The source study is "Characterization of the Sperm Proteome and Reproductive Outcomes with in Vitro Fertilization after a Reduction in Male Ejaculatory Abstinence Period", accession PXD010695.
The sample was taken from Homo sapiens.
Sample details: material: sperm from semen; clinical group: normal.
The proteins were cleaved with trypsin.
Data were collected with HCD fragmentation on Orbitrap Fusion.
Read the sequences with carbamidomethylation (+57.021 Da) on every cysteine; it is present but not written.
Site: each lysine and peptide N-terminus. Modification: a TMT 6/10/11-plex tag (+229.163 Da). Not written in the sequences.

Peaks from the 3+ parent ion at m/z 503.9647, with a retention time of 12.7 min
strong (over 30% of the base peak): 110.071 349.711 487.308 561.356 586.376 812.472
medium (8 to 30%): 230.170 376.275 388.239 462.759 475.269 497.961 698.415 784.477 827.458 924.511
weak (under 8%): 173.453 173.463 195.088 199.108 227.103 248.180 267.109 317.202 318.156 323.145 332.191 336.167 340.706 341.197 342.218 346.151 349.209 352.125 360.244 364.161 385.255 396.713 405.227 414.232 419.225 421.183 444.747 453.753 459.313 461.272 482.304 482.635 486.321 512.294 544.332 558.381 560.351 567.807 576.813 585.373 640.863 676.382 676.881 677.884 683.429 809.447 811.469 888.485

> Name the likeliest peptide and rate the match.
SAVVPEHGQK, very strong

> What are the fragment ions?
y3+ (561.356); b4+ (586.376); b3+ (487.308); b6+ (812.472); y4++ (349.711); H immonium (110.071); y6++ (462.759); y1+ (376.275); y4+ (698.415); y6+ (924.511); tag ion (230.170); b2+ (388.239); b7++ (475.269); a6+ (784.477); p-H2O+++ (497.961); y5+ (827.458); a4+ (558.381); a3+ (459.313); int. PEH (364.161); y7++ (512.294); int. PE (227.103); int. HG (195.088); int. PE-CO (199.108); y3-NH3+ (544.332); b9++ (567.807); b1+ (317.202); int. EH (267.109); y5-H2O+ (809.447); b5+ (683.429); y4-NH3++ (341.197); a2+ (360.244); int. PEH-H2O (346.151); y5-H2O++ (405.227); y2-H2O+ (486.321); y6-H2O++ (453.753); y5++ (414.232); int. HGQ (323.145); int. PEHG (421.183)

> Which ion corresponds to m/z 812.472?
It is b6+ at m/z 812.472: the first 6 residues (SAVVPE), charge 1+.

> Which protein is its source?
Testis-expressed protein 44 (TEX44, Q53QW1), residues 71 to 80.

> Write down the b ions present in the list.
b1, b2, b3, b4, b5, b6, b7 and b9.

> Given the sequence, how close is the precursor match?
Theoretical m/z 503.9645; mass error +0.4 ppm.